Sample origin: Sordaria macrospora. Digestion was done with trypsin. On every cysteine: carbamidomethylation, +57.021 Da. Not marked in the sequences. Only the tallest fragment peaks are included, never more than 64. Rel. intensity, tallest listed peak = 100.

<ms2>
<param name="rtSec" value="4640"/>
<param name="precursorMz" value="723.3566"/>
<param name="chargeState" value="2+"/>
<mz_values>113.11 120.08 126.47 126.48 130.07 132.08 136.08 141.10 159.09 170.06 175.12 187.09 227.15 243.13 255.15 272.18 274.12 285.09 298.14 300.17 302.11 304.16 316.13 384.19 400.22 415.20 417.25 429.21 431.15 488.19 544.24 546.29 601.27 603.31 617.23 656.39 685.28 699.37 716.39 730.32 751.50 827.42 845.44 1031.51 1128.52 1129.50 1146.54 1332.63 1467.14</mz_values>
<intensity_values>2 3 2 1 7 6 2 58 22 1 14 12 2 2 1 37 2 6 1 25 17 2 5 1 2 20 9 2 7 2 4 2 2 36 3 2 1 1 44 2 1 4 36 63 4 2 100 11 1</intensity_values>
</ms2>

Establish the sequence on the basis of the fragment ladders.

Taking the precursor at m/z 723.3566 with its charge of 2+, we get a neutral mass of 1444.699 Da.

The y series goes from the C-terminus, and its starting value is water plus a proton (19.018):
y1 175.12: +156.10 = R
y2 304.16: +129.04 = E
y3 417.25: +113.09 = L/I
y4 546.29: +129.04 = E
y5 603.31: +57.02 = G
y6 716.39: +113.08 = L/I
y7 845.44: +129.05 = E
y8 1031.51: +186.07 = W
y9 1146.54: +115.03 = D
y10 1332.63: +186.09 = W
Between the last y ion and the whole peptide (MH+): 113.08 = L/I

b ions, from the N-terminus, starting at a proton (1.007):
b2 300.17: +299.16 = a mass that would fit L/I + W
b3 415.20: +115.03 = D
b5 730.32: +315.12 = a mass that would fit E + W

The matched sequence, IWDWELGELER, has a theoretical mass of 1444.699 Da. These steps cannot tell L from I.

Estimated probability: 0.99
Peak identities: 1146.54: y9 | 1031.51: y8 | 716.39: y6 | 272.18: a2 | 845.44: y7 | 603.31: y5 | 300.17: b2 | 159.09: W immonium | 415.20: b3 | 302.11: int. WD | 175.12: y1 | 1332.63: y10 | 417.25: y3 | 431.15: int. DWE | 316.13: int. WE | 827.42: y7-H2O | 544.24: int. DWEL | 1128.52: y9-H2O | 617.23: int. WDWE | 730.32: b5 | 546.29: y4 | 304.16: y2 | 488.19: int. WDW | 243.13: int. EL | 274.12: int. WD-CO | 400.22: y3-NH3 | 699.37: y6-NH3